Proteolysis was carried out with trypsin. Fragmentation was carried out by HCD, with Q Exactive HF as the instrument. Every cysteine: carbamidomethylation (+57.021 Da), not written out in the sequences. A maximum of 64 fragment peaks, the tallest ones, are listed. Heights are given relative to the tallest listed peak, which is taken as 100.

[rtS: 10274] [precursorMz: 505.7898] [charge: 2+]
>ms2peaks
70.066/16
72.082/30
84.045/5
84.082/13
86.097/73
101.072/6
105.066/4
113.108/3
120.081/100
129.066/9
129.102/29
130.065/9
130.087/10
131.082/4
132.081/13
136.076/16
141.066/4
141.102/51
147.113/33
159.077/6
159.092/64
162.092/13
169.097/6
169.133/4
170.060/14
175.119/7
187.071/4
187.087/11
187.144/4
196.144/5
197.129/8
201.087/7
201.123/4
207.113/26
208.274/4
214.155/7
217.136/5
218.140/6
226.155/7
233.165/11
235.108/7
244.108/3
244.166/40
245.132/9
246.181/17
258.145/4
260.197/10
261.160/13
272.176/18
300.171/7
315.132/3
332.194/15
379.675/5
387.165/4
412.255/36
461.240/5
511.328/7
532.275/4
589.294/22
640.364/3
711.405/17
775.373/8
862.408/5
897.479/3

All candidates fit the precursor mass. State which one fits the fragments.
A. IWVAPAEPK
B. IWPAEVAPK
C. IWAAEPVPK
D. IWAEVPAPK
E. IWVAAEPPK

D, IWAEVPAPK.

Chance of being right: 0.99
Matched peaks: 86.097 (immonium L/I); 159.092 (immonium W); 244.166 (y2+); 412.255 (y4+); 147.113 (y1+); 72.082 (immonium V); 129.102 (y1-H2O+); 272.176 (a2+); 711.405 (y7+); 70.066 (immonium P); 84.082 (immonium K-NH3); 130.087 (y1-NH3+); 226.155 (y2-H2O+); 300.171 (b2+); 511.328 (y5+); 84.045 (immonium E-H2O); 387.165 (internal-WAE); 640.364 (y6+); 897.479 (y8+)